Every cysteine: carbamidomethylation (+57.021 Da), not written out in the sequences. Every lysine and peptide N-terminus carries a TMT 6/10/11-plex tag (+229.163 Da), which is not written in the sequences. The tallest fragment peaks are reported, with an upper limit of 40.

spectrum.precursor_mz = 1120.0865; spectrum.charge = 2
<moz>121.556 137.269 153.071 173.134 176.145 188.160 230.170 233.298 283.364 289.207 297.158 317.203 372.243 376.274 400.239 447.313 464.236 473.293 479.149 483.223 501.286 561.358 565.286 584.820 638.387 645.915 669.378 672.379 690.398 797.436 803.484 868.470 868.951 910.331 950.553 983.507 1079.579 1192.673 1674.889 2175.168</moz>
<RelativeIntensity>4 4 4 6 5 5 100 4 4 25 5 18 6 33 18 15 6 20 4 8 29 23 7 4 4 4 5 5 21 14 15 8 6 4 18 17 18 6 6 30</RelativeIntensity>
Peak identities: 230.170 whole tag | 289.207 a(1) | 297.158 int PAQ | 317.203 b(1) | 376.274 y(1) | 400.239 b(2)-CH4SO | 447.313 y(2) | 464.236 b(2) | 483.223 int PAQAD | 501.286 b(3)-CH4SO | 561.358 y(3) | 565.286 b(3) | 669.378 b(5)-CH4SO | 672.379 y(4)-H2O | 690.398 y(4) | 797.436 b(6)-CH4SO | 803.484 y(5) | 868.470 b(7)-CH4SO | 950.553 y(6) | 1079.579 y(7) | 1192.673 y(8) | 1674.889 y(13)
Potential peptides:
* SM(ox)TPAQADLEFLENAK (confident)
Molecular formula: C92[13C]8H161N21[15N]2O32S
Calculated mass: 2238.1608 Da
Mass error: -1.0 ppm
Cleavages seen: 11 of 15
Taxon: Homo sapiens
Residues whose order the peaks leave open: P4-D8

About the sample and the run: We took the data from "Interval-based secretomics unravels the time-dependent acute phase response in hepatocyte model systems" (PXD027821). Derived from Homo sapiens. Sample details: material: secretome (cell culture supernatant). The digest was prepared with trypsin. Instrument for these spectra: Q Exactive.